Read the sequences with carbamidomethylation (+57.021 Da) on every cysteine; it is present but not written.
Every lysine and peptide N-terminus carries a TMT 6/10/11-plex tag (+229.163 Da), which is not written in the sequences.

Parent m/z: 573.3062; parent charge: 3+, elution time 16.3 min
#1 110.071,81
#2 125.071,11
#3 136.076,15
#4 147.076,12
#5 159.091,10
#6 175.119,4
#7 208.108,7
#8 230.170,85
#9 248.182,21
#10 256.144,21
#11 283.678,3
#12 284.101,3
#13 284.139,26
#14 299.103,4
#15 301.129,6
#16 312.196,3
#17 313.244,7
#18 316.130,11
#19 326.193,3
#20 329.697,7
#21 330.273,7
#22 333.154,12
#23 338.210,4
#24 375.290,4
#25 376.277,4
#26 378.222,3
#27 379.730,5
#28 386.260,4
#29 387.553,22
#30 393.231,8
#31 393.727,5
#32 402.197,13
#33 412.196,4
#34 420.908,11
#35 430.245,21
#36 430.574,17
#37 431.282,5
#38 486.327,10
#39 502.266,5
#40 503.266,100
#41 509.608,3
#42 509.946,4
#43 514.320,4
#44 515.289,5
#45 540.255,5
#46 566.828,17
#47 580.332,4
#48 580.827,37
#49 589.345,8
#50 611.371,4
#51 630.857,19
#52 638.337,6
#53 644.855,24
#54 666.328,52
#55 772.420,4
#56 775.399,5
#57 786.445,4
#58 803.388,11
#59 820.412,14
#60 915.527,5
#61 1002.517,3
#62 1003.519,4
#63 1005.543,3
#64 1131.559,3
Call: GTDYHKQPWQ 99%
Formula: C73[13C]8H118N18[15N]2O21
Monoisotopic mass: 1716.8989 Da
Cleavages seen: 7 of 9
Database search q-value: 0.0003
Precursor neutral mass: 1716.897 Da
Explained peaks: immonium H at 110.071, immonium Y at 136.076, y1 at 147.076, immonium W at 159.091, cleaved tag at 230.170, int PW-CO at 256.144, int PW at 284.139, int YH at 301.129, y2-NH3 at 316.130, y2 at 333.154, b5^2 at 402.197, y3-H2O at 412.196, b3 at 503.266, y4-H2O at 540.255, b6^2 at 580.827, a4 at 638.337, b7^2 at 644.855, b4 at 666.328, int YHKQ at 786.445, b5 at 803.388, y5 at 915.527

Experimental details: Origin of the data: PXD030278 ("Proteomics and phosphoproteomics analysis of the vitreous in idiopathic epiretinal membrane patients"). The sample was sourced from Homo sapiens. Sample conditions: material: vitreous humor. Digestion: trypsin. Spectra were acquired by HCD fragmentation; the instrument was Orbitrap Exploris 480.